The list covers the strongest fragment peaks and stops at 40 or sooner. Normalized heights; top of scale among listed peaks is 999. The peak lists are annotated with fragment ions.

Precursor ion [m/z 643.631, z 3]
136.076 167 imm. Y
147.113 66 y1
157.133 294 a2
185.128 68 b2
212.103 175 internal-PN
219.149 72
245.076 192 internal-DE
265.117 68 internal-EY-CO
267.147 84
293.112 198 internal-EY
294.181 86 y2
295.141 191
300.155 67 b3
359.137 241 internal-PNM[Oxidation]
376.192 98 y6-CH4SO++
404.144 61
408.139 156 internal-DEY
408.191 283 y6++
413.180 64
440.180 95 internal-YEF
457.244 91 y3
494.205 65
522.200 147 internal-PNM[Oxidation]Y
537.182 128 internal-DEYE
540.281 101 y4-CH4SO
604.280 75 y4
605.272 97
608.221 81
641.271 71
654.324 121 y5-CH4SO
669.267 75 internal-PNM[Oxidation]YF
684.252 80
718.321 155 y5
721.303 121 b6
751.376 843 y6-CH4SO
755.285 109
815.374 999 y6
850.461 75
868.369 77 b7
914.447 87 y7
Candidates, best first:
* AIDEYEFFVPNM[Oxidation]YFK (prob. 0.99)
Modifications: oxidation on M12
Monoisotopic mass: 1927.8702 Da
Bond coverage: 11 of 14
From protein: Larval serum protein 1 beta chain (Lsp1beta, P11996)
Location: 735-749
Stretches of unproven order: A1-I2, E4-E6

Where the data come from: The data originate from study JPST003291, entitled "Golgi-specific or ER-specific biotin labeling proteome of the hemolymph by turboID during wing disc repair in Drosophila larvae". Sample from Drosophila melanogaster. The protease used was trypsin. Recorded with HCD fragmentation (instrument: Q Exactive).